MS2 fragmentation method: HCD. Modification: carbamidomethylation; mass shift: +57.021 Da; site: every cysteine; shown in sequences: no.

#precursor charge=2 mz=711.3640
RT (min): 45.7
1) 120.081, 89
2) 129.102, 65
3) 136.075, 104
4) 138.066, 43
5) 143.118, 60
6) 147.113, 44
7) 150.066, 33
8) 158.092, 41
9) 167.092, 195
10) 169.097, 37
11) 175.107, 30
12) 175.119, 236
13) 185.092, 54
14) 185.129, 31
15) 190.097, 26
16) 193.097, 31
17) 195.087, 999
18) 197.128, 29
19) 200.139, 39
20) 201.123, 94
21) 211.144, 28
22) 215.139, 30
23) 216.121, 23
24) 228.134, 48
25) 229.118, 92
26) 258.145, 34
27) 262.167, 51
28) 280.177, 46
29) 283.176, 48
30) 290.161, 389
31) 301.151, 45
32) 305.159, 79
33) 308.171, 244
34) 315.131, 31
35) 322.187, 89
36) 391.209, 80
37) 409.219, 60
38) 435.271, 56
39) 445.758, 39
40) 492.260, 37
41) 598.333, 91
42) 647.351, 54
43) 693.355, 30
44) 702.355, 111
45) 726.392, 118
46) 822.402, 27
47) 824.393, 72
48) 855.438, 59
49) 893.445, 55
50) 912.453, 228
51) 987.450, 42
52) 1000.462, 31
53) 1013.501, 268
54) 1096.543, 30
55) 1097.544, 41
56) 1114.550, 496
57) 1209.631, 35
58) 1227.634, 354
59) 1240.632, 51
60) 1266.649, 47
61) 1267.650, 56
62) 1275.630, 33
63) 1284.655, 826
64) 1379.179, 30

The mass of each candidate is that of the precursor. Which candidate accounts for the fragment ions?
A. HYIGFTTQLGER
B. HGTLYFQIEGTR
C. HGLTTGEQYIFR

It's C: HGLTTGEQYIFR. Count the b and y ions that match: 2 for A, 6 for B and 16 for C.

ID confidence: 99%
Labelled peaks: y1 at 175.119, y2 at 322.187, y3 at 435.271, y4 at 598.333, y5 at 726.392, y6 at 855.438, y7 at 912.453, y8 at 1013.501, y9 at 1114.550, y10 at 1227.634, y11 at 1284.655, b2 at 195.087, b3 at 308.171, b4 at 409.219, b8 at 824.393, b9 at 987.450, y1-NH3 at 158.092, y2-NH3 at 305.159, y9-H2O at 1096.543, y10-H2O at 1209.631, y11-H2O at 1266.649, b3-H2O at 290.161, b4-H2O at 391.209, b5-H2O at 492.260, a2 at 167.092, a3 at 280.177, parent-H2O 2+ at 702.355, internal LT-H2O at 197.128, internal LT at 215.139, internal GEQ at 315.131, imm(F) at 120.081, imm(Y) at 136.075, y11-H2O 13C at 1267.650